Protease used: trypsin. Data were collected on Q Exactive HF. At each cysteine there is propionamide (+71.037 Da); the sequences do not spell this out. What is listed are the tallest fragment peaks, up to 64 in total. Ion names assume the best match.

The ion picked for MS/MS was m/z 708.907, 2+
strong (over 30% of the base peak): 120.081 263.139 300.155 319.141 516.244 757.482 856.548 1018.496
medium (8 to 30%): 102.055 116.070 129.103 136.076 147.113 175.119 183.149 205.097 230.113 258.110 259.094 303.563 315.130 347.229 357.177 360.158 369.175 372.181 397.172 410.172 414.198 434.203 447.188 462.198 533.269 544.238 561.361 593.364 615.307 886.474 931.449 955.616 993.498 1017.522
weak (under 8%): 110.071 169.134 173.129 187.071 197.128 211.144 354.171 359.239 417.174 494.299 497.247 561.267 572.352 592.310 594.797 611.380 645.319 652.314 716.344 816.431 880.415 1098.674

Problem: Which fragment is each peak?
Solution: y7 = 757.482 | y8 = 856.548 | F immonium = 120.081 | b3 = 319.141 | y9 = 955.616 | y1 = 147.113 | a4 = 434.203 | b4 = 462.198 | int(GNE[+14.0157]) = 315.130 | y3 = 347.229 | int(NE[+14.0157]V) = 357.177 | a5 = 533.269 | b5-NH3 = 544.238 | y1-H2O = 129.103 | y5 = 561.361 | b2 = 205.097 | int(GNE[+14.0157]V) = 414.198 | b5 = 561.267 | y10 = 1098.674 | int(PVTITV) = 611.380

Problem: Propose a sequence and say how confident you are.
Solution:
1. FGNE[+14.0157]VVPVTITVK, 90%

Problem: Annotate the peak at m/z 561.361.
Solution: You are looking at y5 at m/z 561.361, which corresponds to the last 5 residues (TITVK), charge 1+.

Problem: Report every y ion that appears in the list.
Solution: y1, y3, y5, y7, y8, y9 and y10.

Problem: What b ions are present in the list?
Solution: b2, b3, b4 and b5.